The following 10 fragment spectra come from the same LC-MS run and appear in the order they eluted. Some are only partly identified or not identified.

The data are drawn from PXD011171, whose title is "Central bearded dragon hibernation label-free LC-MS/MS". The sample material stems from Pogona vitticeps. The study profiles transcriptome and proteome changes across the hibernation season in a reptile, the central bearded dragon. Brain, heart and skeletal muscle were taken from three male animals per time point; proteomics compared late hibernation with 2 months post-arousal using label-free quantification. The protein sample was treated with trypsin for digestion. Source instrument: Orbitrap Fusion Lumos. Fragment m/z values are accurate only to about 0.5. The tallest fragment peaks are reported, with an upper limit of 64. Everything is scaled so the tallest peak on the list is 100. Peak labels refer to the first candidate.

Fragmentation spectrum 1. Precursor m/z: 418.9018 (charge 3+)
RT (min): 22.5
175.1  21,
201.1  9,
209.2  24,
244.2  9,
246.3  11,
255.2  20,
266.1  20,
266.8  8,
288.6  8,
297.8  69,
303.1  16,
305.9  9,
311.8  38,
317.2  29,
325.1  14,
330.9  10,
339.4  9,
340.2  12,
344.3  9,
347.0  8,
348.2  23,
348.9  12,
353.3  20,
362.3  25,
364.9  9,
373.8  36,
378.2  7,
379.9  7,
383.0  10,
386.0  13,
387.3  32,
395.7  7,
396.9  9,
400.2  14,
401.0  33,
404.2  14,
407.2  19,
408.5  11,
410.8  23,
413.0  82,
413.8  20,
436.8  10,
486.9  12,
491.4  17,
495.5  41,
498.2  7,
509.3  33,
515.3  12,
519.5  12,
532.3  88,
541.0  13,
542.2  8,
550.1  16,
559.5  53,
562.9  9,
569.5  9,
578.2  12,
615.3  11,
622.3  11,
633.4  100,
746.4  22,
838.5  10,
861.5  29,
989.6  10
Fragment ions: no assignments
Top candidate: unidentified

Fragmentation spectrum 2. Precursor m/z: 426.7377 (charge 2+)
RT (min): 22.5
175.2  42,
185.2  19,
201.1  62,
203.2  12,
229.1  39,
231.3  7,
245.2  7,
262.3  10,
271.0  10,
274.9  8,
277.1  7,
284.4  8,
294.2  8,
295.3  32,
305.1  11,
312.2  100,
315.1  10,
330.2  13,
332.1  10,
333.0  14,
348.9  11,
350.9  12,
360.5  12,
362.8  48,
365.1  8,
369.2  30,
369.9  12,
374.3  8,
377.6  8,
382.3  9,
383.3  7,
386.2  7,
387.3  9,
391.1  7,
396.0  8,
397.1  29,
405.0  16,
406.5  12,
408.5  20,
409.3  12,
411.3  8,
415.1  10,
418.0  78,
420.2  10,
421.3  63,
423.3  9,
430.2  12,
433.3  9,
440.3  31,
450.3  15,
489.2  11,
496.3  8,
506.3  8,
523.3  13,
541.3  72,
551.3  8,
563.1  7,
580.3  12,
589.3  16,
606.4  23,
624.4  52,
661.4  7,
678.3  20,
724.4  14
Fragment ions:
y1 175.2
y2 312.2
precursor-18(2+) 418.0
y3-17 423.3
y3 440.3
b5-18 523.3
y4 or b5 541.3
b6-17 661.4
b6 678.3
Top candidate: [Gln->pyro-Glu]-QSLTKHR
Match probability: 40%

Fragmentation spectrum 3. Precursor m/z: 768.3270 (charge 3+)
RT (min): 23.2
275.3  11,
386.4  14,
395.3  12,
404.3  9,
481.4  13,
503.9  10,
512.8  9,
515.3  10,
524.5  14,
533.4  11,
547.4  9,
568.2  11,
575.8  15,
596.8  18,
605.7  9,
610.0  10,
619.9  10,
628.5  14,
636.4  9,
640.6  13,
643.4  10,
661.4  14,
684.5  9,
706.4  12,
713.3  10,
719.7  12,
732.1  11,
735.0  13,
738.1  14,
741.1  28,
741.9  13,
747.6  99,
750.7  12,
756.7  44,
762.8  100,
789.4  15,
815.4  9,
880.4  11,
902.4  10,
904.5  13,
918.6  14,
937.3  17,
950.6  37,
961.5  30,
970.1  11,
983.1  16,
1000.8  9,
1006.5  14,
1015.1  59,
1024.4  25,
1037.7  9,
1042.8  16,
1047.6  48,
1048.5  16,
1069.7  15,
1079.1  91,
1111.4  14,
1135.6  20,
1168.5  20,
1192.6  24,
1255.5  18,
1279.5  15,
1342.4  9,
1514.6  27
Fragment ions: no assignments
Top candidate: unidentified

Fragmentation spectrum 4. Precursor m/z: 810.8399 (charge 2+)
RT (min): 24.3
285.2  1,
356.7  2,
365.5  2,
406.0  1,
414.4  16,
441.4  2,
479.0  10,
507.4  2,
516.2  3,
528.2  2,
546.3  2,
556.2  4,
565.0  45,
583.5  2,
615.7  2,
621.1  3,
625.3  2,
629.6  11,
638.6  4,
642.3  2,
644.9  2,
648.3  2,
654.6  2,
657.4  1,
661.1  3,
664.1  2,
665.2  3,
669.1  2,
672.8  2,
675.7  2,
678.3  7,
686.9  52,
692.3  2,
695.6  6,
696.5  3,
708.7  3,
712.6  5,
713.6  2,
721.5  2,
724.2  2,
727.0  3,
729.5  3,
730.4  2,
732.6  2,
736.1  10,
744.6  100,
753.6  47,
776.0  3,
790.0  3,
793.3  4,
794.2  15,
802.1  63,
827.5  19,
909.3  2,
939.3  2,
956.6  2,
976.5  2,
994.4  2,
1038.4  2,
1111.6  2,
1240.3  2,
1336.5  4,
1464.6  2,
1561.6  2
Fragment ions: no assignments
Top candidate: no reliable match

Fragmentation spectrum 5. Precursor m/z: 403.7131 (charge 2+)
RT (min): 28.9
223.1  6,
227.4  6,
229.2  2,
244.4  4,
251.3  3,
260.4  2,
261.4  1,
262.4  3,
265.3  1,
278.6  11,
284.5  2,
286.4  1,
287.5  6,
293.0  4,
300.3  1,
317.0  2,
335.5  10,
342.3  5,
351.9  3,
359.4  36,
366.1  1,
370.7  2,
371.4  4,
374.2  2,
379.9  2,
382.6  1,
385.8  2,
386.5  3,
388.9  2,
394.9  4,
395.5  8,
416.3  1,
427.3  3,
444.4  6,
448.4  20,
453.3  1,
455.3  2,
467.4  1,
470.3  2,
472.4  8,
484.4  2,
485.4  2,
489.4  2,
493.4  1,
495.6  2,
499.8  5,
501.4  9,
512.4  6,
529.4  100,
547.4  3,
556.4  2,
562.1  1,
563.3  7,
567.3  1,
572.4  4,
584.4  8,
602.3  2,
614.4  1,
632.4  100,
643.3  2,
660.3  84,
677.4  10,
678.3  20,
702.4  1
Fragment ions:
b2 244.4
y3 335.5
b3-17 342.3
b3 359.4
y4 448.4
b4-17 455.3
b4 472.4
a5 501.4
b5-17 512.4
b5 529.4
y5 563.3
b6 660.3
Top candidate: SRDIGMK
Match probability: 80%

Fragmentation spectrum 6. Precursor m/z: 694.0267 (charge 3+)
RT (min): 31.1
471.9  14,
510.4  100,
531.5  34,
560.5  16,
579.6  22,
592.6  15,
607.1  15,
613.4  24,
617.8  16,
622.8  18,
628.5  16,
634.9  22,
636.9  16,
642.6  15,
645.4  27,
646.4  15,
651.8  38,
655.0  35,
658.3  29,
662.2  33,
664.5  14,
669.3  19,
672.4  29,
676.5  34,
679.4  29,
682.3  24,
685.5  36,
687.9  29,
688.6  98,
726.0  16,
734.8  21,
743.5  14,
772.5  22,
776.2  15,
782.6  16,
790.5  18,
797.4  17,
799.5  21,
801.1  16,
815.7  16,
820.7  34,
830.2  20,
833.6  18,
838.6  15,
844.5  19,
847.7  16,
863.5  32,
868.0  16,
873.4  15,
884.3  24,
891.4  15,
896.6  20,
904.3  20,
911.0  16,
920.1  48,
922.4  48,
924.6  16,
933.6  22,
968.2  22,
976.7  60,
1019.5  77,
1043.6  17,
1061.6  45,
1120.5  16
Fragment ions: no assignments
Top candidate: none found

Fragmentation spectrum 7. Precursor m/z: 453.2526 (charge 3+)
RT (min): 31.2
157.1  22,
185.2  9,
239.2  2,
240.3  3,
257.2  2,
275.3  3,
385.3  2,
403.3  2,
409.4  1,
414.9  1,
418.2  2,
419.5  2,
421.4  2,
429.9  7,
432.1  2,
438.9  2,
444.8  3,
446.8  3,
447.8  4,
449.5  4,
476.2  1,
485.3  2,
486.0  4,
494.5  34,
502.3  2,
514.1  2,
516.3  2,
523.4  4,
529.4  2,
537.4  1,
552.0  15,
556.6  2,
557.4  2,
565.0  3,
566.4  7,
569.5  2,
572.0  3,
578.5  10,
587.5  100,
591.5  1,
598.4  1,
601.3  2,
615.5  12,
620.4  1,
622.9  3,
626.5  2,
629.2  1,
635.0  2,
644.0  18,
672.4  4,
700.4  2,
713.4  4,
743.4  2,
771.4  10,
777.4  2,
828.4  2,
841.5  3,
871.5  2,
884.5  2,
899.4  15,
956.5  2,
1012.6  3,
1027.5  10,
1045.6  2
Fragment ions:
a2 157.1
b2 185.2
y2 275.3
y8(2+) 494.5
y9(2+) 552.0
y10-18(2+) 578.5
y10(2+) 587.5
y11(2+) 644.0
y7-17 841.5
Top candidate: ALADEREAVQKK
Match probability: 98%

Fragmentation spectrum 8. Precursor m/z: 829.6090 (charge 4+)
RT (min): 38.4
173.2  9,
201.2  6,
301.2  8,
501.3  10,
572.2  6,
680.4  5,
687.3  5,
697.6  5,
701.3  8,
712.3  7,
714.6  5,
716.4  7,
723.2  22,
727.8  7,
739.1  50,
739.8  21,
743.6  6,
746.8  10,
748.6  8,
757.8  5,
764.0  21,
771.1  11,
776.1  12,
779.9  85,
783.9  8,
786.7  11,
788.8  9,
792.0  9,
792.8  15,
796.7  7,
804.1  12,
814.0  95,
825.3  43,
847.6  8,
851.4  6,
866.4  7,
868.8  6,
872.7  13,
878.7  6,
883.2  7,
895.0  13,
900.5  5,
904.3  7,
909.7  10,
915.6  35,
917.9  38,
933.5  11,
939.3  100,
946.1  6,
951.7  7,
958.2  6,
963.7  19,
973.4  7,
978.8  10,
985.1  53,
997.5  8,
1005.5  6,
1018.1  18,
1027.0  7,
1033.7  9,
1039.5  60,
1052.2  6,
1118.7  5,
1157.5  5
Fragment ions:
a2 173.2
b2 201.2
b4 501.3
b5 572.2
b6 701.3
b13-18(2+) 771.1
b13(2+) 779.9
y18(3+) 792.0
precursor-18(4+) 825.3
y20(3+) 872.7
y21(3+) 915.6
y22(3+) 939.3
y23(3+) 985.1
y7 997.5
y24(3+) 1039.5
y8 1157.5
Top candidate: TVYHAEEIQC[Carbamidomethyl]NGRSFHKTC[Carbamidomethyl]FHC[Carbamidomethyl]M[Oxidation]AC[Carbamidomethyl]R
Match probability: 90%

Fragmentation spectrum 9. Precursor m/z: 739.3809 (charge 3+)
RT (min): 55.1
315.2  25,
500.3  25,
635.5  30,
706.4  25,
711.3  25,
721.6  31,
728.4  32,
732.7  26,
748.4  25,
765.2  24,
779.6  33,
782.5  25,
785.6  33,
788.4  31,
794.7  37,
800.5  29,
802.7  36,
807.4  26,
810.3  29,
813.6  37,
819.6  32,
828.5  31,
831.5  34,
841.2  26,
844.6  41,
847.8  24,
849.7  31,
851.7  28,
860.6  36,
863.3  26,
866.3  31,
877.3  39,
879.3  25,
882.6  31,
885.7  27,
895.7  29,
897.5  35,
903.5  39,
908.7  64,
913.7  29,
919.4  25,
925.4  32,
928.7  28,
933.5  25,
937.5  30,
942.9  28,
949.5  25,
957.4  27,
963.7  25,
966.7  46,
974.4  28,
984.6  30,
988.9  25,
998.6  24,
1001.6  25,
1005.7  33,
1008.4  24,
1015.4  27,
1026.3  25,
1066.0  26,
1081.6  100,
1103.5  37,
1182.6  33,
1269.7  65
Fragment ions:
y4 500.3
y11(2+) 635.5
y7 897.5
y8 984.6
y9 1081.6
y10 1182.6
y11 1269.7
Top candidate: MTSTVSINISTPSFYSPQKK
Match probability: 80%

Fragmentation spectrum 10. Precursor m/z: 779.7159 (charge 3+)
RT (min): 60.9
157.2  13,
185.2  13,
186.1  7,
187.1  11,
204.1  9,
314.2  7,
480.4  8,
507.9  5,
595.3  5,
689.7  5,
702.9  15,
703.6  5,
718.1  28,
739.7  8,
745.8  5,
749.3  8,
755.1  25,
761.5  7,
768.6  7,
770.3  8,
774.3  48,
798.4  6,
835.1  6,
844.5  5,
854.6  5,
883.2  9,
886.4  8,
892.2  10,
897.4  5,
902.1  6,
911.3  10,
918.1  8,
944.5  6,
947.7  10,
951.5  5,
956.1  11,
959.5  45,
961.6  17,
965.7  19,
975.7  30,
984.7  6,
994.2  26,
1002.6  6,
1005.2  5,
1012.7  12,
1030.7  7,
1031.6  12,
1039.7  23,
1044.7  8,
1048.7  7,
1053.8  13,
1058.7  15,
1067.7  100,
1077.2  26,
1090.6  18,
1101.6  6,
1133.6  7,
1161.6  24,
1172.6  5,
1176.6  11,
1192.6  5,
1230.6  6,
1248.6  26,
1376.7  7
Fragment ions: no assignments
Top candidate: no reliable match